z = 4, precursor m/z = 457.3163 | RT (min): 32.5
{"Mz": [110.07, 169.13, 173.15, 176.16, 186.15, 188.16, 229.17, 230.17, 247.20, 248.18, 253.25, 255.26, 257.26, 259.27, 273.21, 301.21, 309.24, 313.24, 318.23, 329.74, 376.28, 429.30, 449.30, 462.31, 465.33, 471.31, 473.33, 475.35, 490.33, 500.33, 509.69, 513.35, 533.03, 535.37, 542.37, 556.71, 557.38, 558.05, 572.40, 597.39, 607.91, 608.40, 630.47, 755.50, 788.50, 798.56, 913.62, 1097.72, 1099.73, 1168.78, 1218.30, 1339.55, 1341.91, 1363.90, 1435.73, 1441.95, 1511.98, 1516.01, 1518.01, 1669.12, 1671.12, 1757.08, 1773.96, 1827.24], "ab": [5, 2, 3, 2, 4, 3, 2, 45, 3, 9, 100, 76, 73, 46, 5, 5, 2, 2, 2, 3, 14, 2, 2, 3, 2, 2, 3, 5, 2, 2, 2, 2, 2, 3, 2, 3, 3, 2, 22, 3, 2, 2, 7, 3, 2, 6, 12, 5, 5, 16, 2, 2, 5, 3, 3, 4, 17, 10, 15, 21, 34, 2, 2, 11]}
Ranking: {"[TMT6plex]-AK[TMT6plex]PAAK[TMT6plex]PVK[TMT6plex]": "high"}
PTMs: a TMT 6/10/11-plex tag on the N-terminus, a TMT 6/10/11-plex tag on K2, a TMT 6/10/11-plex tag on K6 and a TMT 6/10/11-plex tag on K9
Chemical formula: C74[13C]16H156N16[15N]4O18
Precursor error: +2.0 ppm
Bonds covered: 6 of 8
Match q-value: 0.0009
Observed mass: 1825.236 Da
Ions assigned: 230.17 = whole tag, 572.40 = y3, 1168.78 = y7, 376.28 = y1, 913.62 = prec²⁺, 630.47 = a2, 301.21 = b1, 273.21 = a1, 475.35 = y2, 329.74 = b2²⁺, 449.30 = b5²⁺, 465.33 = y4²⁺

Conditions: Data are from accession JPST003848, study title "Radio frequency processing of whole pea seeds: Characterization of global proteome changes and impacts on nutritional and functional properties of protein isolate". Organism(s): Lathyrus oleraceus subsp. oleraceus. Experimental condition: material: seed protein isolate. The protease here was trypsin. Spectra from Q Exactive.